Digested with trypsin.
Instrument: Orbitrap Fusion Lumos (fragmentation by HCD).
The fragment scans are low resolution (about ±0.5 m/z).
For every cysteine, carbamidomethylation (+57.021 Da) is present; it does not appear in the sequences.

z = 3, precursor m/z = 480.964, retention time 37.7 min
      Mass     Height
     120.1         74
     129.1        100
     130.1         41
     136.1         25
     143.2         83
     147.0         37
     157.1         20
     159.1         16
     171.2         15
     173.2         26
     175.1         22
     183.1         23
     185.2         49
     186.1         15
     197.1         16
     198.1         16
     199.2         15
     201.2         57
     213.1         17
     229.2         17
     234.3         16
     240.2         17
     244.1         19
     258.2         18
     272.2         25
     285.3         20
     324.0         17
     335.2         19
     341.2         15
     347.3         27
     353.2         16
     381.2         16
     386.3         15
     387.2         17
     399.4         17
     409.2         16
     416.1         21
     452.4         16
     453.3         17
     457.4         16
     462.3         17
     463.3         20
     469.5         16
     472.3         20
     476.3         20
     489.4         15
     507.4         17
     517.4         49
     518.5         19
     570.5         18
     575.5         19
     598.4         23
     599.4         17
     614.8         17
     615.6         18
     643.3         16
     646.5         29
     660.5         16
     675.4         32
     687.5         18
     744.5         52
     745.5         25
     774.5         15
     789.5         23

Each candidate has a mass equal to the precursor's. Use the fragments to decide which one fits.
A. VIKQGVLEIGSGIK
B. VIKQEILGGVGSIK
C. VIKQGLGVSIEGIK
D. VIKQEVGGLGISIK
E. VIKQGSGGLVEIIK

VIKQEVGGLGISIK, option D.

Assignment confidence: almost certain
Ions assigned: y1-H2O 129.1; y1 147.0; b3^2+ 171.2; a2 185.2; b2 213.1; b3 341.2; y3 347.3; y5 517.4; y5 iso1 518.5; b5 598.4; y7 687.5; y8 744.5; y8 iso1 745.5